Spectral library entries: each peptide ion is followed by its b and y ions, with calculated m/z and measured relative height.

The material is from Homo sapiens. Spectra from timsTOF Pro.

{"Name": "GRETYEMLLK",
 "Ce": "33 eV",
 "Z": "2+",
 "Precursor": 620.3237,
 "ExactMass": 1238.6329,
 "mzs": [214.130,260.197,343.172,373.281,504.321,607.283,633.364,736.326,796.427,867.367,897.475,980.451,1026.518,1093.535],
 "intensities": [19,100,32,14,14,16,29,96,6,73,16,26,48,25],
 "label": ["b2","y2","b3","y3","y4","b5","y5","b6","y6","b7","y7","b8","y8","b9"]}

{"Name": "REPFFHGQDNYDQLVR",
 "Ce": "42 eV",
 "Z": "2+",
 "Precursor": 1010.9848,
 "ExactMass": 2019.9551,
 "mzs": [286.151,515.330,1114.506,1207.570,1491.698],
 "intensities": [75,100,78,61,34],
 "label": ["b2","y4","b9","y10","y12"]}

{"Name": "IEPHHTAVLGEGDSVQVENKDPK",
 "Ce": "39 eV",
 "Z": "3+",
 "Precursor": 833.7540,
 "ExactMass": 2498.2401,
 "mzs": [243.134,244.147,244.166,358.180,359.193,415.224,443.233,477.246,479.254,487.287,528.788,572.304,592.807,601.330,614.305,621.317,629.817,658.328,678.831,715.352,722.347,722.849,730.373,751.360,786.389,829.441,835.910,857.436,885.444,885.458,892.955,943.479,957.500,998.542,1012.008,1055.563,1056.568,1080.538,1128.548,1129.064,1143.600,1177.075,1184.606,1501.713,1670.813],
 "intensities": [28,63,100,29,60,38,70,58,39,47,52,18,25,10,41,53,91,23,84,34,59,46,22,48,21,57,49,37,23,54,10,23,71,17,21,38,19,19,54,50,24,18,10,41,39],
 "label": ["b2","y4++","y2","b6++","y3","y7++","b8++","b4","y8++","y4","y9++","y10++","b11++","y5","b5","b12++","y11++","y12++","b13++","b6","b14++","y13++","y6","y14++","b7","y7","b16++","y16++","b17++","b8","y17++","y18++","y8","b9","y19++","b10","y9","y20++","b21++","y21++","y10","b22++","b11","y14","b16"]}

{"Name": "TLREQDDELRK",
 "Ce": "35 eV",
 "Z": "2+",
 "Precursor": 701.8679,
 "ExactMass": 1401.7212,
 "mzs": [416.298,500.283,545.341,628.341,660.367,743.368,775.394,858.395,903.453,987.438,1032.496,1100.522],
 "intensities": [89,27,81,10,31,100,31,95,42,41,41,35],
 "label": ["y3","b4","y4","b5","y5","b6","y6","b7","y7","b8","y8","b9"]}

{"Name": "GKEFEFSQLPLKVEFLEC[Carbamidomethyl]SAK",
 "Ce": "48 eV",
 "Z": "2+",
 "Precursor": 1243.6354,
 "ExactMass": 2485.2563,
 "mzs": [462.235,465.213,594.255,707.339,953.436,1066.520,1082.519,1163.573,1420.750],
 "intensities": [26,100,54,22,22,48,22,41,24],
 "label": ["b4","y4","y5","y6","b8","b9","y9","b10","y12"]}